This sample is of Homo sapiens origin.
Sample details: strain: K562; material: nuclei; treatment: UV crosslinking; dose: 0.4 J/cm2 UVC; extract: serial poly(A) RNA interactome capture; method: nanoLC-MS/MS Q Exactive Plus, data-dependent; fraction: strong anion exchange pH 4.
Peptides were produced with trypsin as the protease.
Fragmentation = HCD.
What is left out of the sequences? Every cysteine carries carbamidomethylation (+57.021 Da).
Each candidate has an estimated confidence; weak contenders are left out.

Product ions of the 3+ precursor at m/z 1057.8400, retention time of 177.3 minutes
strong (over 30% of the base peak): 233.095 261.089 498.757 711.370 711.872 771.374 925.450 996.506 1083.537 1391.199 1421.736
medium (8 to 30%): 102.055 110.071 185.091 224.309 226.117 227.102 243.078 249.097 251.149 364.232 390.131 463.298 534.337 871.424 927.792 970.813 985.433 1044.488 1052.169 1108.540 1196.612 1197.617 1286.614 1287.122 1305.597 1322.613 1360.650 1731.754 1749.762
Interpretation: EMEPLGWIHTQPNESPQLSPQDVTTHAK selected as M+1
Reliability: medium, 80%
Alternative assignments: EMEPLGWIHTQPN[Deamidated]ESPQLSPQDVTTHAK - very low, 10%
Source protein: Pre-mRNA-processing-splicing factor 8 (PRPF8, Q6P2Q9)
Position in protein: 2171-2198
Assignments under the best match: 996.506: y9; 498.757: y9^2+; 1083.537: y10; 1196.612: y11; 1421.736: y13; 711.370: y13^2+; 1391.199: y25^2+; 927.792: y25^3+; 970.813: y26^3+; 261.089: b2; 390.131: b3; 1322.613: b11; 1044.488: b18^2+; 243.078: b2-18; 1305.597: b11-17; 102.055: a1; 233.095: a2; 185.091: internal SP; 226.117: internal QP; 227.102: internal EP; 251.149: internal IH; 110.071: Imm-H; 711.872: y13^2+ M+1; 1197.617: y11 M+1